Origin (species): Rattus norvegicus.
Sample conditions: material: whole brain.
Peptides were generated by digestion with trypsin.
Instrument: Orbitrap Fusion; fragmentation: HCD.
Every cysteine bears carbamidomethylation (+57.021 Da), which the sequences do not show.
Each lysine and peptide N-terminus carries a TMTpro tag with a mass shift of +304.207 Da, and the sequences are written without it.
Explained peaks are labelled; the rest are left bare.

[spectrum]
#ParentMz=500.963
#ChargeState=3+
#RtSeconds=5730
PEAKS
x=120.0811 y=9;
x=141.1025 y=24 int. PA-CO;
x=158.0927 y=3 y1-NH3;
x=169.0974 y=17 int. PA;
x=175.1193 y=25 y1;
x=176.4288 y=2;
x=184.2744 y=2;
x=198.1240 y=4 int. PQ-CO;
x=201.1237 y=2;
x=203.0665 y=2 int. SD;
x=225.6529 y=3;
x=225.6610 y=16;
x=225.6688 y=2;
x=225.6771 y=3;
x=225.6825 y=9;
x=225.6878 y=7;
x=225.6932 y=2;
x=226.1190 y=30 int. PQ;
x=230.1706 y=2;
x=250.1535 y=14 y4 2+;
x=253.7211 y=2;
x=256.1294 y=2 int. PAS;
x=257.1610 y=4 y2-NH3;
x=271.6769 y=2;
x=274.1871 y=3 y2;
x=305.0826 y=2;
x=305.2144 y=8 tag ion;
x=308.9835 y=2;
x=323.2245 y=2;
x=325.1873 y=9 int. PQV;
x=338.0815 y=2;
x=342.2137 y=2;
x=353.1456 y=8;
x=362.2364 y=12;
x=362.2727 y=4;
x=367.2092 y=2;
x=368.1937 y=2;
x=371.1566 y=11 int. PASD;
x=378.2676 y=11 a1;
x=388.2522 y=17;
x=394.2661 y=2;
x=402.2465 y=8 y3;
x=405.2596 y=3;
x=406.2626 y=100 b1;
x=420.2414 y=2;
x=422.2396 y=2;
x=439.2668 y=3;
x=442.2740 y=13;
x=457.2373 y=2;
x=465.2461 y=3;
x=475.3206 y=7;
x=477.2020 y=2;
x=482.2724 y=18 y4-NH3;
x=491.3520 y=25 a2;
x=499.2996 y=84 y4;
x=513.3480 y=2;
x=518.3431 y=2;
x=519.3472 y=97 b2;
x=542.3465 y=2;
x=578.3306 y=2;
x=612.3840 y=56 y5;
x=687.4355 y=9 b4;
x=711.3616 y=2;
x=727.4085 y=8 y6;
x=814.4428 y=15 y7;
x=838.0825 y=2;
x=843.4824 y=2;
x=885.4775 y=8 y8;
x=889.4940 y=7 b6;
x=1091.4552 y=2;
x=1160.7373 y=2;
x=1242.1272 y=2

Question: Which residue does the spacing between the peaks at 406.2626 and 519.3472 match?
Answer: They sit 113.0846 apart, and that matches leucine or isoleucine (L/I) (residue mass 113.0841).

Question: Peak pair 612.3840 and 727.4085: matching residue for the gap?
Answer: It works out to 115.0245, which fits aspartate (D) (residue mass 115.0269).

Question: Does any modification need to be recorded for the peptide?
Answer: No, there is none to report.

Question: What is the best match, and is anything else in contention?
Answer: TIPASDLPQVR
Certainty: very strong

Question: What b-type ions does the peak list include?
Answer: b1, b2, b4 and b6.

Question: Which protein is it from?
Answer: Unconventional myosin-Id (Myo1d, Q63357), residues 791 to 801.

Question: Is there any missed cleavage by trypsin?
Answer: There are none.

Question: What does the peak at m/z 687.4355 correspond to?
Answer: That peak, m/z 687.4355, is b4: the first 4 residues (TIPA), charge 1+.